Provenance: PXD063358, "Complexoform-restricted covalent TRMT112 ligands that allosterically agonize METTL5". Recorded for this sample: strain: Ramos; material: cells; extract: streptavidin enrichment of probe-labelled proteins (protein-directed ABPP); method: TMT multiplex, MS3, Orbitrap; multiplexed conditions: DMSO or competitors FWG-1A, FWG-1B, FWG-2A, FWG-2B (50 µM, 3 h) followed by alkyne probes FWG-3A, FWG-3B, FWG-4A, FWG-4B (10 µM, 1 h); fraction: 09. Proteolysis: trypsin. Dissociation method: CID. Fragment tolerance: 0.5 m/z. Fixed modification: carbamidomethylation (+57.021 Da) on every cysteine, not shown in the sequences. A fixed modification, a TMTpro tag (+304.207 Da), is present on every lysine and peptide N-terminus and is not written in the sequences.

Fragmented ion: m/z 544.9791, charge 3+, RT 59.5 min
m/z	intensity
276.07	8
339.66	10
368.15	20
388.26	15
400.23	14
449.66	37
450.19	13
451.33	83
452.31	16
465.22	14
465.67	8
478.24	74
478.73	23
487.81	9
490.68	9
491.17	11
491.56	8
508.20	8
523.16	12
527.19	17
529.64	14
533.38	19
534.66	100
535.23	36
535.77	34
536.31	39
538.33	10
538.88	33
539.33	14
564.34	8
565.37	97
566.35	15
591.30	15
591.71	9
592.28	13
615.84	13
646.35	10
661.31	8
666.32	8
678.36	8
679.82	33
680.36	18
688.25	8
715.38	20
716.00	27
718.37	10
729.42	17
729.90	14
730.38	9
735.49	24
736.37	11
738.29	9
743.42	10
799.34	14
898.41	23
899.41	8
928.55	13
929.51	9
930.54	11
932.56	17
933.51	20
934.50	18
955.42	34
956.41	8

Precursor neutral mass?
By the relation M = (m/z − 1.00728) × 3, M is 1631.915 Da.

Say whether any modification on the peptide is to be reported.
No.

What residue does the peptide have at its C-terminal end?
Arginine, written R.

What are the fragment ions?
m/z 955.42: y5
m/z 478.24: y5²⁺
m/z 465.22: b1 +C
m/z 678.36: b3 +GR
m/z 339.66: b3²⁺
m/z 729.90: b7²⁺
m/z 661.31: b3-NH3
m/z 368.15: b4²⁺ or y3²⁺
m/z 449.66: b5²⁺ or y4²⁺
m/z 735.49: y3 or b4
m/z 898.41: b5 or y4
m/z 538.88: parent-H2O³⁺
m/z 956.41: y5+i

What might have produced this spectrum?
1. CGRGYQKR 0.95